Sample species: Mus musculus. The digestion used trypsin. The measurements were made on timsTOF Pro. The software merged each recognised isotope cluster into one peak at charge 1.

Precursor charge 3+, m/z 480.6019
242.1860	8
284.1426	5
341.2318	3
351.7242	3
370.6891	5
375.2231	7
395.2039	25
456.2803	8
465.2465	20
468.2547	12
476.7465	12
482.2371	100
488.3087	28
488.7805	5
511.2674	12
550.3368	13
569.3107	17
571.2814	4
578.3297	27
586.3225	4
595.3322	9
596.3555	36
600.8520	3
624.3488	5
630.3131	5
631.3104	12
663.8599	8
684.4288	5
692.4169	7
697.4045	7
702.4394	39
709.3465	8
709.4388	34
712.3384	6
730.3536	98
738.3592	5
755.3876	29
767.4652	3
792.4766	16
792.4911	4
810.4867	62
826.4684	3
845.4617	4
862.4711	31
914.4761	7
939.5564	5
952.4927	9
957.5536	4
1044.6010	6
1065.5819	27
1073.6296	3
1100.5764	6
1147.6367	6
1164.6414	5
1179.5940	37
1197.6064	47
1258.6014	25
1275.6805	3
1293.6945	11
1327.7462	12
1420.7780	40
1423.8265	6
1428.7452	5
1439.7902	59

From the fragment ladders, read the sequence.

For the precursor at m/z 480.6019 in charge state 3+, the neutral mass is 1438.784 Da.

y ions, from the C-terminus, starting at water plus a proton (19.018):
y ion 375.2231: +356.2053 = unidentified residues
y ion 488.3087: +113.0856 = L/I
y ion 702.4394: +214.1307 = a gap consistent with L/I + T
y ion 862.4711: +160.0317 = C(+57.02)
What is left from the last y ion to MH+: 577.32 = unidentified residues

The b-ion series, read from the N-terminus, with a start of 1.007 (one proton):
b ion 465.2465: +464.2392 = unidentified residues
b ion 578.3297: +113.0832 = L/I
b ion 738.3592: +160.0295 = C(+57.02)
b ion 952.4927: +214.1335 = a gap consistent with L/I + T
b ion 1065.5819: +113.0892 = L/I
b ion 1164.6414: +99.0595 = V
b ion 1293.6945: +129.0531 = E
(MH+ - H2O) less the final b ion: 128.09 = K

From these steps alone: <gap 464.2392>LC[+57.0215]<gap 214.1335>LVEK. Read L as L or I.

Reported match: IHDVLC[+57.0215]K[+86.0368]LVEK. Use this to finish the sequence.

464.2392 Da is IHDV, whose residues add up to 464.238.
214.1335 Da is K[+86.0368], whose residues add up to 214.132.
The whole peptide comes to 1438.785 Da, against 1438.784 measured.

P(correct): 0.90
Peak annotations:
1439.7902: parent
702.4394: y5
862.4711: y6
488.3087: y4
578.3297: b5
1065.5819: b8
465.2465: b4
550.3368: a5
476.7465: b7²⁺
1293.6945: b10
952.4927: b7
595.3322: y9²⁺
663.8599: y10²⁺
375.2231: y3
738.3592: b6
1164.6414: b9
684.4288: y5-H2O
586.3225: y9-H2O²⁺
957.5536: y7-H2O
1275.6805: b10-H2O
351.7242: y5²⁺